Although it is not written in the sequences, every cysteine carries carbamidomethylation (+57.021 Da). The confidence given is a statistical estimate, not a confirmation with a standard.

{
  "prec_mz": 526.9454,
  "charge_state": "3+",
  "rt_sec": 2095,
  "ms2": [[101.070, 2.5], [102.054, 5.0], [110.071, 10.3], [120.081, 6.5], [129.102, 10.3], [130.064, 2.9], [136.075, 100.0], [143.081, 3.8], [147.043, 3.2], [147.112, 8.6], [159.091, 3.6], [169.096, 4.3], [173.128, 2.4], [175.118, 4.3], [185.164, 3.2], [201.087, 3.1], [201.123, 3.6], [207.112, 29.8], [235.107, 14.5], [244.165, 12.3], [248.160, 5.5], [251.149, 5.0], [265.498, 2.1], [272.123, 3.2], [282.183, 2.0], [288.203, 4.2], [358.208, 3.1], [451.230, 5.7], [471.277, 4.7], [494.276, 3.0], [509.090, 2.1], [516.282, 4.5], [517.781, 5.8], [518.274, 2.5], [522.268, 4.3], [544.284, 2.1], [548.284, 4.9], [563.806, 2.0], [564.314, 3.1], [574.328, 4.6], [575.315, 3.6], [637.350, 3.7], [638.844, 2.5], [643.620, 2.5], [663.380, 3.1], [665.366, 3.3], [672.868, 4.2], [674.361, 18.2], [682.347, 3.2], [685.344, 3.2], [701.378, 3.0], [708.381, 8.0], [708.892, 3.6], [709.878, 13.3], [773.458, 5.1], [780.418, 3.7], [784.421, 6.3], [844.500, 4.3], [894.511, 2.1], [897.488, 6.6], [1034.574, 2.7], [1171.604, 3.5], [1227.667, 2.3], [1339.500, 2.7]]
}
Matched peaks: [(110.071, "Imm-H"), (129.102, "y_1-H2O"), (136.075, "Imm-Y"), (147.112, "y_1"), (159.091, "Imm-W"), (201.087, "AE internal"), (207.112, "a_2"), (235.107, "b_2"), (244.165, "y_2"), (516.282, "y_8^2"), (517.781, "b_9^2"), (548.284, "b_5"), (564.314, "y_9-NH3^2"), (637.350, "y_10^2"), (672.868, "y_11^2"), (682.347, "y_5"), (685.344, "b_6"), (708.381, "y_12^2"), (780.418, "b_7-H2O"), (897.488, "b_8")]
Sequences that fit:
  YAAELHLVHWN(+0.98)PK [0.60]
  YAAELHLVHWNPK via the M+1 peak [0.30]
The extra dalton could be deamidation or an isotope peak.
Source protein: Carbonic anhydrase 3 (CA3, P07451)
Location: 114-126
Organism: Homo sapiens
Measured neutral mass: 1577.814 Da

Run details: Sample organism: Homo sapiens. The digest was prepared with trypsin. Peptide fragmentation: HCD.